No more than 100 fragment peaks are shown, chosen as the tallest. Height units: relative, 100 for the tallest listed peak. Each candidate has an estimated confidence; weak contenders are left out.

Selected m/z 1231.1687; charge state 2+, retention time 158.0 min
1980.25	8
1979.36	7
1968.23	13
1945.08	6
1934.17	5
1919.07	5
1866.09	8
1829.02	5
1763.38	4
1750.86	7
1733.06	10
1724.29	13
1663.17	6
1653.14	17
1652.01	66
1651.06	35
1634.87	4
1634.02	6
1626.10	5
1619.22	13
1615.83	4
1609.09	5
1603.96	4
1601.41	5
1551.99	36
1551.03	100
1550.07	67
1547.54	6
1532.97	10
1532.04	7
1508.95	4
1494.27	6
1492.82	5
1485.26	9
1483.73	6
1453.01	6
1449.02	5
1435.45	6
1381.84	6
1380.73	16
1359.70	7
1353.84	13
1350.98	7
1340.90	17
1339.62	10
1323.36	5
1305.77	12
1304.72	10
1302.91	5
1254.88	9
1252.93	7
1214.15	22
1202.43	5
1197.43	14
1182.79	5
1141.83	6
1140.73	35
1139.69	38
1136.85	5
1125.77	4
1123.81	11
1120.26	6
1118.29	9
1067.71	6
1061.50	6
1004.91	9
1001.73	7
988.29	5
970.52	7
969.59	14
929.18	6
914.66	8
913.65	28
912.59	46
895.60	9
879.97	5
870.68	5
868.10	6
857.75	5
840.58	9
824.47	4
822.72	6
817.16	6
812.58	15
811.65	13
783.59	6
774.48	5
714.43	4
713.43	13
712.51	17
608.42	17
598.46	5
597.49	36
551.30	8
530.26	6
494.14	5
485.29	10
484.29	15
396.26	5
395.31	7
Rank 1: [Carbamidomethyl]-DVVLLDVTPLSLGIETMGGVFTK, likely
Observed mass: 2460.323 Da
Ion assignments:
1550.07 y15
912.59 b8
1139.69 y11
597.49 b5
1651.06 y16
913.65 b8 isotope
608.42 y6
712.51 b6
484.29 b4
969.59 y9
1968.23 b19
811.65 b7
1733.06 y17-NH3
1532.97 y15-NH3
840.58 y8
895.60 b8-NH3
551.30 y5
395.31 y3
970.52 y9 isotope
1532.04 y15-H2O
1453.01 y14
1634.02 y16-NH3
783.59 a7
598.46 b5 isotope
1634.87 y16-NH3 isotope
1603.96 b15-H2O

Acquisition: Sample from Bacillus subtilis subsp. subtilis str. 168. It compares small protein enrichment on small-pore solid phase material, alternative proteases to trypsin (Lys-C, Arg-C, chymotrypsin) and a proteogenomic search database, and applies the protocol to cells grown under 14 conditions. Digestion of the proteins employed trypsin. For these spectra the fragmentation method was CID. Expect fragment mass errors of up to 0.5 m/z.